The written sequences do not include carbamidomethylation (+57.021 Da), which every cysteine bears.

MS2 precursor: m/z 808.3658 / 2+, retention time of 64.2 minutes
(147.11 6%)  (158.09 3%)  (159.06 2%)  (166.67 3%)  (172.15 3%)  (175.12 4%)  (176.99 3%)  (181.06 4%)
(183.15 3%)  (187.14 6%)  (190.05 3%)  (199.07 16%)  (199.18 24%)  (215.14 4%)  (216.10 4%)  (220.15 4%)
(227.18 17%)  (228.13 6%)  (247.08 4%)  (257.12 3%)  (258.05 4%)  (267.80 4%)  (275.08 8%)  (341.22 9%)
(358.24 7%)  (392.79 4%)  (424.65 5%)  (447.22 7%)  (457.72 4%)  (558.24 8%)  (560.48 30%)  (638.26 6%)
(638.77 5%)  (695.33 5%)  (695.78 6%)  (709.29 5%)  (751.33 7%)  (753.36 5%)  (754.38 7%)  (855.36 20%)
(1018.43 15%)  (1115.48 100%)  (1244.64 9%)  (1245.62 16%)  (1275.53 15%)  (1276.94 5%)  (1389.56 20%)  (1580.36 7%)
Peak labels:
147.11 y1
447.22 y4
695.33 y6
855.36 y7
1018.43 y8
1115.48 y9
558.24 y9²⁺
638.26 y10²⁺
1389.56 y11
227.18 b2
341.22 b3
199.18 a2
228.13 int(LN)
247.08 int(NC-CO)
275.08 int(NC)
Best match: LLNCPYCTFNADK (confident, 99%)
Theoretical neutral mass: 1614.7170 Da | Precursor error: -0.0 ppm | Protein: Activity-dependent neuroprotector homeobox protein (ADNP, Q9H2P0) | Location: 106-118

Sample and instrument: Origin (species): Homo sapiens. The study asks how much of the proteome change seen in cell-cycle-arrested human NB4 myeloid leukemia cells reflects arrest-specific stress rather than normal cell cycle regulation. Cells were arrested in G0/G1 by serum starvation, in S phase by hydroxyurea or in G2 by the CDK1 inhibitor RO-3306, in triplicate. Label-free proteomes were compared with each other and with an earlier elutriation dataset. The sample: strain: NB4; material: cells; medium: RPMI-1640; method: label-free nanoLC-MS/MS, Q Exactive, Top10 HCD. Spectra were acquired by HCD fragmentation.